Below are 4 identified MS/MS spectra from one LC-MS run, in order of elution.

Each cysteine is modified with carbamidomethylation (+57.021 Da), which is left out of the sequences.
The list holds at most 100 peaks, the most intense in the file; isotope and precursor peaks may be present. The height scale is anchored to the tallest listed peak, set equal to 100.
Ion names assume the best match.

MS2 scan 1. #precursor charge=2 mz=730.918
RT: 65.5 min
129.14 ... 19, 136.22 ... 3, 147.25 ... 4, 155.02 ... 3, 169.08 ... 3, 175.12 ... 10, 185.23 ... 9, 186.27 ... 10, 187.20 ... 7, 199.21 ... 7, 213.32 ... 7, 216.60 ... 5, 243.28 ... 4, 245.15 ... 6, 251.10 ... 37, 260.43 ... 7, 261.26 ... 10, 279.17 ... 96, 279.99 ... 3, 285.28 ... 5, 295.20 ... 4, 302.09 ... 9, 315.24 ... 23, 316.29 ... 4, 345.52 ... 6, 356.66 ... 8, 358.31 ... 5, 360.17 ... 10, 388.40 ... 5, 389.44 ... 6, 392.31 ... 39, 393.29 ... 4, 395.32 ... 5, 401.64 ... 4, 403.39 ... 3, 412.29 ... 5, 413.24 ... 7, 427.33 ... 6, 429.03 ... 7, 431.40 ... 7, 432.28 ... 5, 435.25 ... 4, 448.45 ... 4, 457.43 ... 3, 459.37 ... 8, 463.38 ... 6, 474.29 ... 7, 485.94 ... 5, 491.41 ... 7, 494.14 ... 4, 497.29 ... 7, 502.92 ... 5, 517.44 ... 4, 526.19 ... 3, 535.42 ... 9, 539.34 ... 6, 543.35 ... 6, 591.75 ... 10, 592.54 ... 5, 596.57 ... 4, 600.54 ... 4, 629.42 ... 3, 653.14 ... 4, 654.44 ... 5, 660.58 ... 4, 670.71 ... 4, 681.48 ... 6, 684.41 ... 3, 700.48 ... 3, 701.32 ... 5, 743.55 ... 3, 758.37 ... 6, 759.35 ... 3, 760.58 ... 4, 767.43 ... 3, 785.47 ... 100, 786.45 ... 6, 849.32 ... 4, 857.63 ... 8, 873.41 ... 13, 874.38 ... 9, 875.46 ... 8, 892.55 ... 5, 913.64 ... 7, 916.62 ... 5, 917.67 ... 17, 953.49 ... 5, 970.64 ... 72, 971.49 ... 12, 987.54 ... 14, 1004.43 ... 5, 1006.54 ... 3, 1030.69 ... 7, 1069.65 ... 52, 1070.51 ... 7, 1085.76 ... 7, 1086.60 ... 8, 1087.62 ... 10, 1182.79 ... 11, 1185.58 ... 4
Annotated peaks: 175.12 [y1], 251.10 [a2], 261.26 [b2-H2O], 279.17 [b2], 392.31 [b3], 463.38 [a4], 474.29 [y4], 491.41 [b4], 535.42 [y10(2+)], 591.75 [y11(2+)], 767.43 [y7-H2O], 785.47 [y7], 786.45 [y7 M+1], 913.64 [y8], 970.64 [y9], 971.49 [y9 M+1], 987.54 [b9], 1069.65 [y10], 1070.51 [y10 M+1], 1182.79 [y11]
Putative peptide: MFIVGKPTILGER
Reliability: confident
PTMs: none; Monoisotopic mass: 1459.8221 Da; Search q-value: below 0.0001; Precursor neutral mass: 1459.821 Da

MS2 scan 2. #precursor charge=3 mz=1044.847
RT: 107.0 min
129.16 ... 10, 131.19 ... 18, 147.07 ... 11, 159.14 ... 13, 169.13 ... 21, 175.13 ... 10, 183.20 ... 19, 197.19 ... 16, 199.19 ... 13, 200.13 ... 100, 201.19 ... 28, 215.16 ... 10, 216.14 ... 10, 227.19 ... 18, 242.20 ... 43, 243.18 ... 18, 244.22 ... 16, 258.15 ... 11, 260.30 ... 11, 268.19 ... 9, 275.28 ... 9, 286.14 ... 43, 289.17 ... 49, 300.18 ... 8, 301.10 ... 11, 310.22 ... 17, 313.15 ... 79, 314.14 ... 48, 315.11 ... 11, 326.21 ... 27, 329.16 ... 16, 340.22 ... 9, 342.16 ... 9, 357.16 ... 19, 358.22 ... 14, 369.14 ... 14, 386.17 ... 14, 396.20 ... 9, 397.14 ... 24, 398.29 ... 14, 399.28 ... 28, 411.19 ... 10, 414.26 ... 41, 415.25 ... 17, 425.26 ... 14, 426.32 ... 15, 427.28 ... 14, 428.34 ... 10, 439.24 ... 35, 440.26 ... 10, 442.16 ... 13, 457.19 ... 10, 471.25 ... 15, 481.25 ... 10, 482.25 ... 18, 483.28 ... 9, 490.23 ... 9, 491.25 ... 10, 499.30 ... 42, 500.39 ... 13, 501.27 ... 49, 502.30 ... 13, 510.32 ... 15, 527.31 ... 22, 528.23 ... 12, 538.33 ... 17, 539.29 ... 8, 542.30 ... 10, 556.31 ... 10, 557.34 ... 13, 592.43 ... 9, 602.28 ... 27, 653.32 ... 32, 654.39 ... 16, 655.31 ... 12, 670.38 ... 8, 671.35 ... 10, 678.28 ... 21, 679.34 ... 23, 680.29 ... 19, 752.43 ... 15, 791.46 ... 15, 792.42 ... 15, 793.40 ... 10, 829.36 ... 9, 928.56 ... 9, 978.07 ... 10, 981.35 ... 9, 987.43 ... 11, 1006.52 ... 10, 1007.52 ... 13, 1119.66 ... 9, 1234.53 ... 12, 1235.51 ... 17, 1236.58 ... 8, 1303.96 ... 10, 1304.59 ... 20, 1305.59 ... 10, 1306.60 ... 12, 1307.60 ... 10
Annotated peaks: 175.13 [y1], 242.20 [b2], 289.17 [y2], 329.16 [a3], 340.22 [b3-NH3], 357.16 [b3], 396.20 [b4-H2O], 414.26 [b4], 499.30 [a5], 501.27 [y4], 502.30 [y4 M+1], 510.32 [b5-NH3], 527.31 [b5], 602.28 [y5], 671.35 [y12(2+)], 829.36 [y7], 987.43 [y9]
Putative peptide: LQDGLPVELVDVVEGLDGCHSANITPDNR
Reliability: fairly confident
PTMs: only the fixed ones; Monoisotopic mass: 3131.5193 Da; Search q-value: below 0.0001; Precursor neutral mass: 3131.519 Da

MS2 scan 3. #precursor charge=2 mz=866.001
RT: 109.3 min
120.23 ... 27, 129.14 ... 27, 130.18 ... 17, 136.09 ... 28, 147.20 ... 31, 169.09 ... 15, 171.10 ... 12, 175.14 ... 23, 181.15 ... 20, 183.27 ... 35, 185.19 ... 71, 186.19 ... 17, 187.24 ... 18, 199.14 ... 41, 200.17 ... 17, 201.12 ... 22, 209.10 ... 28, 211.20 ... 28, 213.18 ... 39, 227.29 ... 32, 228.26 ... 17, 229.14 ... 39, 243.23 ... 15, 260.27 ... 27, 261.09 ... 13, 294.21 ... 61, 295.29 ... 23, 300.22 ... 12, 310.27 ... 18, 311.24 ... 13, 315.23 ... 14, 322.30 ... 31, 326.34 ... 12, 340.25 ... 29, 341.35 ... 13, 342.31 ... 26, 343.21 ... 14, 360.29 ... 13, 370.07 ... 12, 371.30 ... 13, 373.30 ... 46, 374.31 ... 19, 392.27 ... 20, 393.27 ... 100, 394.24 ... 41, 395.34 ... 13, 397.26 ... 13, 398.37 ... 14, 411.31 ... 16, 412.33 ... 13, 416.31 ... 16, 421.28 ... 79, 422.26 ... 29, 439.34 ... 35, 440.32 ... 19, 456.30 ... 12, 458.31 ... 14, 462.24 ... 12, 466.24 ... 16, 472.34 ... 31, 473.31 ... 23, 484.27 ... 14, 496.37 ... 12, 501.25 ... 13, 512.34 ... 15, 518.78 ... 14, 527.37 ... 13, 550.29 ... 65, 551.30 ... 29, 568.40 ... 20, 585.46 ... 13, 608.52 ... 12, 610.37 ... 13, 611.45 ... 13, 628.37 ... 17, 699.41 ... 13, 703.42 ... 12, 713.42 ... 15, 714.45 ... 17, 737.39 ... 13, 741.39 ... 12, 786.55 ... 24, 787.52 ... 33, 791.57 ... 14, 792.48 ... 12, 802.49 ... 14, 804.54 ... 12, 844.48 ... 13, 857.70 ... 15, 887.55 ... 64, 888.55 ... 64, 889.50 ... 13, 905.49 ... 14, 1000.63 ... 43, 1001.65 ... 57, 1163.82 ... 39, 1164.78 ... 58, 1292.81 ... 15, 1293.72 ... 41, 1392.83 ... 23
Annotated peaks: 129.14 [y1-H2O], 136.09 [immonium Y], 147.20 [y1], 199.14 [a2], 209.10 [b2-H2O], 227.29 [b2], 243.23 [y2-NH3], 260.27 [y2], 322.30 [b3-H2O], 340.25 [b3], 373.30 [y3], 411.31 [a4], 421.28 [b4-H2O], 422.26 [b4-H2O M+1], 439.34 [b4], 472.34 [y4], 550.29 [b5-H2O], 551.30 [b5-H2O M+1], 568.40 [b5], 585.46 [y5], 699.41 [y6], 703.42 [a6], 713.42 [b6-H2O], 786.55 [y7], 844.48 [b7], 887.55 [y8], 1000.63 [y9], 1163.82 [y10], 1292.81 [y11]
Putative peptide: EPIVEYLTSNIVLLK
Reliability: confident
PTMs: none; Monoisotopic mass: 1729.9866 Da; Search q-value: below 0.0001; Precursor neutral mass: 1729.987 Da

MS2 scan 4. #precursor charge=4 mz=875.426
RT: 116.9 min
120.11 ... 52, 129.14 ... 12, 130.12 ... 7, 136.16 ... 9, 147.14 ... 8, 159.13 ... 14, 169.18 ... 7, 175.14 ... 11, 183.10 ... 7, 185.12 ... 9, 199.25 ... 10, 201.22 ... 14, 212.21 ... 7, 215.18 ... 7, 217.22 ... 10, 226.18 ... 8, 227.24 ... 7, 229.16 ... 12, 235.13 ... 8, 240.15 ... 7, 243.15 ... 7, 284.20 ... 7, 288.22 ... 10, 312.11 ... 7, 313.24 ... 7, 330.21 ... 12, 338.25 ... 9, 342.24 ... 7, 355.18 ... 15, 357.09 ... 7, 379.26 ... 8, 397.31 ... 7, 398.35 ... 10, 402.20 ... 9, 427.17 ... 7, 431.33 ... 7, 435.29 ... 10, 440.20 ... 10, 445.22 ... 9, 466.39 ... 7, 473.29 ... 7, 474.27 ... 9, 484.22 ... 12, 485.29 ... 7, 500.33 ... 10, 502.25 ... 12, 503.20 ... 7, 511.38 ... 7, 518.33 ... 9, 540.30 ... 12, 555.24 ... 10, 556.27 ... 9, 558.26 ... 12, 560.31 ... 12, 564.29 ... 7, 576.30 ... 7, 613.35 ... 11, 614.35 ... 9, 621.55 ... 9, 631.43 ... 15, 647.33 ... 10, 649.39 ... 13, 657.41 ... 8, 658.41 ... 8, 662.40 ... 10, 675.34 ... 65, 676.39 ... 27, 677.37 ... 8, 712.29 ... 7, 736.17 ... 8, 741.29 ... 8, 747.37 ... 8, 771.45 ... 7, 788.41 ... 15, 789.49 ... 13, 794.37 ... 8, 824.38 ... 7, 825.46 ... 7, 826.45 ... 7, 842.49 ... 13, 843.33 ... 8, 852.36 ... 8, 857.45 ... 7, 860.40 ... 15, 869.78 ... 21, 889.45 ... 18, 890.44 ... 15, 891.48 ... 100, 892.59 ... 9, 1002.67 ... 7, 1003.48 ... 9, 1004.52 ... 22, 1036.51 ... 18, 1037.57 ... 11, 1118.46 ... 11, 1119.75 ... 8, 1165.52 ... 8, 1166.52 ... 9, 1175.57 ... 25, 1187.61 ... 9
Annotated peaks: 120.11 [immonium F], 147.14 [y1], 159.13 [immonium W], 235.13 [b2], 330.21 [b3-H2O], 338.25 [y6(2+)], 379.26 [y3], 435.29 [b4], 445.22 [y8(2+) or b9(2+)], 560.31 [y5-H2O], 649.39 [b6], 657.41 [y6-H2O], 675.34 [y6], 676.39 [y6 M+1], 771.45 [y7-NH3], 788.41 [y7], 889.45 [y8], 1003.48 [b10], 1036.51 [y9], 1037.57 [y9 M+1], 1165.52 [y10]
Putative peptide: FSLSTLPAADFPNLDDWQSEVEFTLPQATMK
Reliability: fairly confident
PTMs: none; Monoisotopic mass: 3497.6701 Da; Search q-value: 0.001; Precursor neutral mass: 3497.675 Da

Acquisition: The sample is from Salmonella phage SPN3US. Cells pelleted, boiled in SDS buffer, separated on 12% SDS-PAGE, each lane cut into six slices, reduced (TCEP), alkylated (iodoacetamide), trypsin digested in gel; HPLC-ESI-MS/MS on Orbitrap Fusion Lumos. Sample conditions: material: cells; medium: M9CA medium with glucose. Peptides were generated by digestion with trypsin. Mass spectrometer: Orbitrap Fusion Lumos. The fragment scans are low resolution (about ±0.5 m/z).